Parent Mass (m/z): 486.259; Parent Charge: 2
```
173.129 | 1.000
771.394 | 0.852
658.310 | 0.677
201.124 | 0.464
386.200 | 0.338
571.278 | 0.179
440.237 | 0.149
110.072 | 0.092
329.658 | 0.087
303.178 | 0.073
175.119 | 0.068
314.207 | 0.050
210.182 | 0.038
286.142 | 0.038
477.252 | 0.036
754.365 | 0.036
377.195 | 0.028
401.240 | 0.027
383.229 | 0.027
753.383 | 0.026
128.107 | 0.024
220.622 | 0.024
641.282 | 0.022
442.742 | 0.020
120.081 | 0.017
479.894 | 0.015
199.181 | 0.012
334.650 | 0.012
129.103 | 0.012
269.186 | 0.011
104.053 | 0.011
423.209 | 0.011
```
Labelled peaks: {"y1 +R": 175.119, "y2 +Q": 303.178, "y3 +H": 440.237, "y4 +M": 571.278, "y4^2+": 286.142, "y5 +S": 658.310, "y5^2+": 329.658, "y6 +L": 771.394, "y6^2+": 386.200, "y7^2+ +I": 442.742, "b2 +SI": 201.124, "b3 +L": 314.207, "b4 +S": 401.240, "y3-NH3": 423.209, "y5-NH3": 641.282, "y6-H2O": 753.383, "y6-NH3": 754.365, "y6-H2O^2+": 377.195, "b4-H2O": 383.229, "a2": 173.129, "precursor-H2O^2+": 477.252, "imm M": 104.053, "imm H": 110.072}
Peptide call: SILSMHQR 99%
PTMs: none | Calculated mass: 970.5018 Da | Bond coverage: 7 of 7 | Protein's organism: Homo sapiens | Precursor neutral mass: 970.503 Da

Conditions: Species of origin: Homo sapiens. U2OS cells expressing lysine-deficient tagged SUMO; SUMO conjugates purified, digested, SUMO-modified peptides enriched and analysed unfractionated and in fractions by nanoLC-MS/MS on a Q Exactive HF. Sample details: strain: U2OS; material: cells; method: Q Exactive HF; fraction: F5. Protein digestion was performed with trypsin. Dissociation method: HCD.